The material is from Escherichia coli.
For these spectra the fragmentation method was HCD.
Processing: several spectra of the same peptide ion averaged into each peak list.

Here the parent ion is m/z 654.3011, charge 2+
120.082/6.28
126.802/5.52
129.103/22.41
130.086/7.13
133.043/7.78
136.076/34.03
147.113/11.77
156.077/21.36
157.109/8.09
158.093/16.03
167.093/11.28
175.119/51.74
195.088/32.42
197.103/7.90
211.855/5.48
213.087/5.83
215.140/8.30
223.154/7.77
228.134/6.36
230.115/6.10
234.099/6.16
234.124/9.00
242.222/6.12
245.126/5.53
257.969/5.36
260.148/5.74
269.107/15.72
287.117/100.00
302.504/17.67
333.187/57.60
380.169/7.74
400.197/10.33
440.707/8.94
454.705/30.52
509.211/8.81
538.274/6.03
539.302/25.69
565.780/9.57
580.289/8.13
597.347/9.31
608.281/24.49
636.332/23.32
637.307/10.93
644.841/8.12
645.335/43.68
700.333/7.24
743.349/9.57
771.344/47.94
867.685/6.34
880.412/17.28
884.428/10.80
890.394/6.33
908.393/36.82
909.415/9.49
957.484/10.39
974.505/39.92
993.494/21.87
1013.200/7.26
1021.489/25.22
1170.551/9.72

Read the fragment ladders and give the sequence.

Precursor m/z = 654.3011, charge = 2+, neutral mass = 1306.588 Da.

y ions in order from the C-terminus, measured from water plus a proton (19.018):
y2 287.117: +268.099 = a gap (could be H + M, in either order)
y3 400.197: +113.080 = L/I
y5 700.333: +300.136 = a gap (could be H + Y, or N + W, in either order)
y 1170.551: +470.218 = an unread stretch
Gap from the last y ion to MH+: 137.04 = H

b ions in order from the N-terminus, measured from a proton (1.007):
b2 195.088: +194.081 = a gap (could be G + H, in either order)
b4 380.169: +185.081 = a gap (could be A + N, or G + Q, in either order)
b5 509.211: +129.042 = E
b6 608.281: +99.070 = V
b7 771.344: +163.063 = Y
b8 908.393: +137.049 = H
b9 1021.489: +113.096 = L/I
The last b ion falls 268.10 short of MH+ minus water, which corresponds to a gap (could be H + M, in either order)

From b 195.088, y 1170.551 and the neutral mass: 57.04 = G

Partial sequence: HG<gap 185.081>EVYHL<gap 268.099>. Read L as L or I.

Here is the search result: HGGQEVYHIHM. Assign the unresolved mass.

GQ weighs 185.080, for the gap of 185.081.
HM weighs 268.099, for the gap of 268.099.
The whole peptide comes to 1306.588 Da, against 1306.588 measured.

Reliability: 99%
Identified fragments:
136.076,Y immonium
167.093,a2
195.088,b2
234.099,b3-H2O
269.107,y2-H2O
287.117,y2
380.169,b4
400.197,y3
454.705,b8^2
509.211,b5
580.289,a6
608.281,b6
700.333,y5
743.349,a7
771.344,b7
880.412,a8
890.394,b8-H2O
908.393,b8
993.494,a9
1021.489,b9
1170.551,y10